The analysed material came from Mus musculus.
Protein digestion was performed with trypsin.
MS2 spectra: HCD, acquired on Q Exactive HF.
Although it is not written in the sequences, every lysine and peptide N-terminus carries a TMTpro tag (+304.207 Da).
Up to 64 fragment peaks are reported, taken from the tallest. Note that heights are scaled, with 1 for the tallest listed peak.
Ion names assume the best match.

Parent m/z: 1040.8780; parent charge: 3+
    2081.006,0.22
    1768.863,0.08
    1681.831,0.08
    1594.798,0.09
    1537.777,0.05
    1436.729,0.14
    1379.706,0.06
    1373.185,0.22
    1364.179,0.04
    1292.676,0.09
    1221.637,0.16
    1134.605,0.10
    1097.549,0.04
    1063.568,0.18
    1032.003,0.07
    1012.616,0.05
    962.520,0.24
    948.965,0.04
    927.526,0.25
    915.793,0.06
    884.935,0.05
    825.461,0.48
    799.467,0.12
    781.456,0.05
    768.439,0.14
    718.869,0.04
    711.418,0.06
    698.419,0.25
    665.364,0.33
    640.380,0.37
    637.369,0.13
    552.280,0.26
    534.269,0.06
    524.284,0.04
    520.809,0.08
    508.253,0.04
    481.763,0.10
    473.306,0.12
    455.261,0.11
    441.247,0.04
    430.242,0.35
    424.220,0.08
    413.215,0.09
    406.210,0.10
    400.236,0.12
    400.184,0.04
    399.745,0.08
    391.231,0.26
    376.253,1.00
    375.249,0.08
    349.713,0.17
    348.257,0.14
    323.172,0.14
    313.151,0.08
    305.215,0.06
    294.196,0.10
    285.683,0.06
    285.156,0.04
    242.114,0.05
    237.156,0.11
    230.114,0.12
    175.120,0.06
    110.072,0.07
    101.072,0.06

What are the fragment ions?
y1+ (175.120); y4+ (430.242); y6+ (640.380); y7+ (711.418); y8+ (768.439); y9+ (825.461); y10+ (962.520); y10++ (481.763); y11+ (1063.568); y12+ (1134.605); y13+ (1221.637); y14+ (1292.676); y15+ (1379.706); y16+ (1436.729); y16++ (718.869); y17+ (1537.777); y18+ (1594.798); y19+ (1681.831); y20+ (1768.863); y20++ (884.935); y22++ (948.965); y24+ (2081.006); y25++ (1097.549); y30++ (1373.185); y30+++ (915.793); b1+ (376.253); b2+ (473.306); b4+ (698.419); b5+ (799.467); b6+ (927.526); y4-NH3+ (413.215); y24-H2O++ (1032.003); y30-H2O++ (1364.179); b5-H2O+ (781.456); a1+ (348.257); int(QT) (230.114); int(PSG) (242.114); int(PSGA) (313.151); int(PPQ) (323.172); int(PSGAS) (400.184); int(PPQT) (424.220); int(PPQTQ) (552.280); int(PPQTQL) (665.364); imm Q (101.072); imm H (110.072); tag ion (305.215)

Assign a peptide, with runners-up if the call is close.
APPQTQLPSGASSGTGSASATHGGAPLPGTR (99%)